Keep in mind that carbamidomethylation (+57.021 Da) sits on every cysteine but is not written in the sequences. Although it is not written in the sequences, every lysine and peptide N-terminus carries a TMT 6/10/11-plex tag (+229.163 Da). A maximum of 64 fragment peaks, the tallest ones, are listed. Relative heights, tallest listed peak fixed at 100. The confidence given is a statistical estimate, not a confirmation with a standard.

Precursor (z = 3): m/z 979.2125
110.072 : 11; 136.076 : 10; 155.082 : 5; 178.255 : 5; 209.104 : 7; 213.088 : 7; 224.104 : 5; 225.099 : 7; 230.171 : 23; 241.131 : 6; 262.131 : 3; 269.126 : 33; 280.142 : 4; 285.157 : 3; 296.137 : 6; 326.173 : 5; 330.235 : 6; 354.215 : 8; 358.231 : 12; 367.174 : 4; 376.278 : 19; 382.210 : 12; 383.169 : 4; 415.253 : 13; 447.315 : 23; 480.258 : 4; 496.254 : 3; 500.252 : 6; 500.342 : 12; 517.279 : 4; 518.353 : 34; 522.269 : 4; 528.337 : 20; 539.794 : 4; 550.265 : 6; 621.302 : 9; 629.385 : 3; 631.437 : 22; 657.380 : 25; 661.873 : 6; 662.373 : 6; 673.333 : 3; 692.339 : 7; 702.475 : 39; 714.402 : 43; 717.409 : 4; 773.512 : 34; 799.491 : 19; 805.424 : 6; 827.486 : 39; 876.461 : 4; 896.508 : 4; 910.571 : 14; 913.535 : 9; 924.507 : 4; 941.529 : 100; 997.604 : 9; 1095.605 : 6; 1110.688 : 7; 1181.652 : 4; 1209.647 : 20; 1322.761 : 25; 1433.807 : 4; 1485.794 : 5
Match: QGIEGINPGNLYQPDLSHAALAAK
Certainty: almost certain
Modified residues: only the fixed ones
Chemical formula: C125[13C]8H213N33[15N]2O39
Precursor mass error: +6.4 ppm
Explained intensity: 90%
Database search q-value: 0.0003
Protein: Major facilitator superfamily MFS_1 (Dhaf_0528, B8FUU9)
Location: 421-444
Protein's organism: Desulfitobacterium hafniense
Order taken from the database: P8-G9, L11-Y12, P14-D15
Annotation: imm. H at 110.072, imm. Y at 136.076, int. PG at 155.082, int. HA at 209.104, int. PD at 213.088, int. SH at 225.099, tag ion at 230.171, int. NPG at 269.126, int. HAA at 280.142, int. GIN at 285.157, int. SHA at 296.137, int. PDL at 326.173, a1 at 330.235, b1 at 358.231, int. SHAA at 367.174, y1 at 376.278, int. GINP at 382.210, int. NPGN at 383.169, b2 at 415.253, y2 at 447.315, a3 at 500.342, y3 at 518.353, b3 at 528.337, int. PDLSH at 550.265, int. PDLSHA at 621.302, a4 at 629.385, y4 at 631.437, b4 at 657.380, int. PGNLYQ at 673.333, y5 at 702.475, b5 at 714.402, y12-17^2+ at 717.409, y6 at 773.512, a6 at 799.491, b6 at 827.486, y7 at 910.571, a7 at 913.535, b7-17 at 924.507, b7 at 941.529, y8 at 997.604, b9 at 1095.605, y9 at 1110.688, a10 at 1181.652, b10 at 1209.647, y11 at 1322.761, y12-17 at 1433.807, b12 at 1485.794

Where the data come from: The sample under study is from Desulfitobacterium hafniense DCB-2. The sample: strain: DCB-2; material: cells; extract: OFF-Gel peptide fraction; fraction: 05. Digestion protease: trypsin. Which instrument and fragmentation? Orbitrap Fusion Lumos and HCD.